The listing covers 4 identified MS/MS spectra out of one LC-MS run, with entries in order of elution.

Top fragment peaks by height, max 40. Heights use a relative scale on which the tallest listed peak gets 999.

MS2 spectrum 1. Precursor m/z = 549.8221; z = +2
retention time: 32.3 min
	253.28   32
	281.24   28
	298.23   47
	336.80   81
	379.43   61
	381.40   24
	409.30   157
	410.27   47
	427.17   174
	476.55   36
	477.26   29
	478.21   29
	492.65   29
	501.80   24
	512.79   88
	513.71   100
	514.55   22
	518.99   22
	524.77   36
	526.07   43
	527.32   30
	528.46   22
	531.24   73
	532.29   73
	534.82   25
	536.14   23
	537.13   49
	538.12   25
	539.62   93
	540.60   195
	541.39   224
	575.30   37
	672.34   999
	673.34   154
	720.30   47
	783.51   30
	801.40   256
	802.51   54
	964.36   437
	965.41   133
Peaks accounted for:
y5 575.30
y6 +P 672.34
y6++ 336.80
y7 +E 801.40
y8 +Y 964.36
b2 +K[+6.0201]Y 298.23
b3 +E 427.17
b6 +PPV 720.30
y7-H2O 783.51
b2-NH3 281.24
b3-H2O or b7++ 409.30
precursor-H2O++ 540.60
y6 iso1 673.34
y7 iso1 802.51
y8 iso1 965.41
Likeliest peptide: K[+6.0201]YEPPVPTR[+6.0201]
Match confidence: high
Lower-ranked matches: -
PTMs: a heavy SILAC label on K1 and a heavy SILAC label on R9
Theoretical neutral mass: 1097.6272 Da
Precursor error: +2.2 ppm
Organism: Mus musculus

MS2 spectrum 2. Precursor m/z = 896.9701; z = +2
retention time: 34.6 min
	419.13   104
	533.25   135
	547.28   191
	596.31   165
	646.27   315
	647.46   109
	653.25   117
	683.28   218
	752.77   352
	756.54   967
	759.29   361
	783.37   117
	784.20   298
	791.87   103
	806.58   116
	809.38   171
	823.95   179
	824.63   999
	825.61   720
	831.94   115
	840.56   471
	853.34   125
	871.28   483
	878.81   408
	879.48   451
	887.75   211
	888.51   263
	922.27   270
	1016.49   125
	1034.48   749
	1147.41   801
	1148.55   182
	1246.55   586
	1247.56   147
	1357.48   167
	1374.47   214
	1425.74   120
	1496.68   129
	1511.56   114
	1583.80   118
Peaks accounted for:
y7 596.31
y8 +S 683.28
y9 +T 784.20
y10 +S 871.28
y11 +Y 1034.48
y12 +L 1147.41
y13 +V 1246.55
y14 +Q 1374.47
y15 +H 1511.56
y15++ 756.54
y16++ +A 791.87
y17++ +P 840.56
b4 419.13
b5 +Q 547.28
b6 +V 646.27
b7 +L 759.29
b8 +Y 922.27
b14 1425.74
b15 +A 1496.68
b16 +S 1583.80
y10-H2O 853.34
y11-H2O 1016.49
y14-NH3 1357.48
precursor-H2O++ 887.75
b6 iso1 647.46
y12 iso1 1148.55
y13 iso1 1247.56
Likeliest peptide: IPAHQVLYSTSGGNASGK[+6.0201]
Match confidence: high
Lower-ranked matches: -
PTMs: a heavy SILAC label on K18
Theoretical neutral mass: 1791.9211 Da
Precursor error: +2.5 ppm
Organism: Mus musculus

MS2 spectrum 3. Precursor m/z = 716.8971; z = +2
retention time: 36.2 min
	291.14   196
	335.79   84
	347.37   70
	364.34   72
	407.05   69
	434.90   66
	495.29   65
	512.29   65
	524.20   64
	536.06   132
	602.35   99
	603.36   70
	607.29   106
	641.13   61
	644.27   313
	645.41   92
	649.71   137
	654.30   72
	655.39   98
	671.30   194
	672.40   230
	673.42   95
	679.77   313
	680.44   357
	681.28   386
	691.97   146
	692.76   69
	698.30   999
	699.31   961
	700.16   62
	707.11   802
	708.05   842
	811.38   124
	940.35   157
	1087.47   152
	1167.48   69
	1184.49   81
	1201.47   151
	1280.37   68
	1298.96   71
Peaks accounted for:
y6 655.39
y8 +VG 811.38
y9 +E 940.35
y10 +F 1087.47
y11 +N 1201.47
y12++ +P 649.71
b11 1167.48
y11-NH3 1184.49
precursor-H2O++ 708.05
Likeliest peptide: K[+6.0201]PNFEVGSSSQLK[+6.0201]
Match confidence: high
Lower-ranked matches: -
PTMs: a heavy SILAC label on K1 and a heavy SILAC label on K13
Theoretical neutral mass: 1431.7761 Da
Precursor error: +2.5 ppm
Organism: Mus musculus

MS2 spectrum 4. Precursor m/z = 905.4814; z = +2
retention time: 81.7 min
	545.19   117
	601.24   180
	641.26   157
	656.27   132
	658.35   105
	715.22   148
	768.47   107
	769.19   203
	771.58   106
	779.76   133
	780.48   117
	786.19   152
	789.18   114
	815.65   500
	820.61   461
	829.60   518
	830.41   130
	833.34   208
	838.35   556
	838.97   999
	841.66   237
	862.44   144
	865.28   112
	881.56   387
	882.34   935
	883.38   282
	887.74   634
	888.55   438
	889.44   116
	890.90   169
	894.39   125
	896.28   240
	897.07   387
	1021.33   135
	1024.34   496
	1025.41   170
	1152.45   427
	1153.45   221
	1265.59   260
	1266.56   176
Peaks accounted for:
y4 601.24
y5 +N 715.22
y8 +IPV 1024.34
y9 +Q 1152.45
y10 +L 1265.59
y13++ +PNY 820.61
b5 545.19
b6 +L 658.35
b7 +Q 786.19
y7-NH3 894.39
b6-NH3 641.26
b7-NH3 769.19
precursor-H2O++ 896.28
y8 iso1 1025.41
y9 iso1 1153.45
y10 iso1 1266.56
Likeliest peptide: LGPNYLQIPVNC[+57.0215]PYR[+6.0201]
Match confidence: fairly high
Lower-ranked matches: -
PTMs: carbamidomethylation on C12 and a heavy SILAC label on R15
Theoretical neutral mass: 1808.9339 Da
Precursor error: +7.9 ppm

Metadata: The biological material was derived from Mus musculus. The study asks which proteins are induced by TGFβ in the mouse pituitary cell line TtT/GF, which has folliculostellate and pericyte-like properties. SILAC was used: vehicle-treated cells in light medium were mixed with heavy-labelled cells treated with TGFβ or with the TGFβ receptor I inhibitor SB431542, in three experiments, with fractionated samples measured twice. Recorded for this sample: strain: TtT/GF; material: cultured cells; silac mix: vehicle (light) and SB431542 TGFβ receptor I inhibitor (heavy); fraction: fraction 22. Digestion was done with trypsin. MS instrument: LTQ Orbitrap. Low-resolution MS/MS; allow 0.5 m/z on fragment masses.